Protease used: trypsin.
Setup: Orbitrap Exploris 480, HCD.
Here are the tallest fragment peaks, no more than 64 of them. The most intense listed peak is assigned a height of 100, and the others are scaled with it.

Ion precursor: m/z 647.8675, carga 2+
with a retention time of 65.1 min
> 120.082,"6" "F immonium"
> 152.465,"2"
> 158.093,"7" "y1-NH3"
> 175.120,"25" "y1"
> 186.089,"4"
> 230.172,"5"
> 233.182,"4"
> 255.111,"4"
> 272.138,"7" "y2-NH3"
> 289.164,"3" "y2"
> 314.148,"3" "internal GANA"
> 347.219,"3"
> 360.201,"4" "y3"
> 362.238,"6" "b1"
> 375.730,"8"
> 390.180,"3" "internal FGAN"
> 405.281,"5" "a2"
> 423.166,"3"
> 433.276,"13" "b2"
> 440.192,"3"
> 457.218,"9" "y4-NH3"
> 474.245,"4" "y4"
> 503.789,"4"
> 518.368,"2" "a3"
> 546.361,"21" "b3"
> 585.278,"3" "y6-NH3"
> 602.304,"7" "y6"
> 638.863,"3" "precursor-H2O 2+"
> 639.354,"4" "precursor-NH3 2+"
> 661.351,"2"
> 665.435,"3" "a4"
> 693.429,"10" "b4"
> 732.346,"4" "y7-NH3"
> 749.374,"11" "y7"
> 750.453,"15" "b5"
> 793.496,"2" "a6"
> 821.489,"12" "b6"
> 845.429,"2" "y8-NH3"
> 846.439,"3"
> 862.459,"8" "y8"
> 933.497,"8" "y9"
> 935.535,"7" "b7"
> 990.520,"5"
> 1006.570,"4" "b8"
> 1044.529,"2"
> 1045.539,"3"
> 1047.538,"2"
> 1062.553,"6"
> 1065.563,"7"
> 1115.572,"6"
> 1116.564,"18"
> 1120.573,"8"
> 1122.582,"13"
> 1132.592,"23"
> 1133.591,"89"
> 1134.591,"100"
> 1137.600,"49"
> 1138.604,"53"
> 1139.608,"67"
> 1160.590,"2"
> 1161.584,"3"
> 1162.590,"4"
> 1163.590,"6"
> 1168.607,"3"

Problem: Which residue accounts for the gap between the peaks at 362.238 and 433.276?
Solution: Between the peaks lies a gap of 71.038, matching alanine (A), for which the residue mass is 71.037.

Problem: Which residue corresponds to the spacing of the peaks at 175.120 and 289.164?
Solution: The spacing of 114.044 matches asparagine (N), whose residue mass is 114.043.

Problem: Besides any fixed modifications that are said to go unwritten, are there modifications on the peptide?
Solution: Yes, record a TMTpro tag on the N-terminus.

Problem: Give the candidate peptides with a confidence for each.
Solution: (+304.21)-GALFGANANR (99%)

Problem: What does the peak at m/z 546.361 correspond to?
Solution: The ion observed at m/z 546.361 is b3. It represents the first 3 residues (GAL), charge 1+.

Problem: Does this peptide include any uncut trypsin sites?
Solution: None present.

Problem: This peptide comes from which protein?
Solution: V-type proton ATPase subunit E 1 (Atp6v1e1, P50518), residues 213 to 222.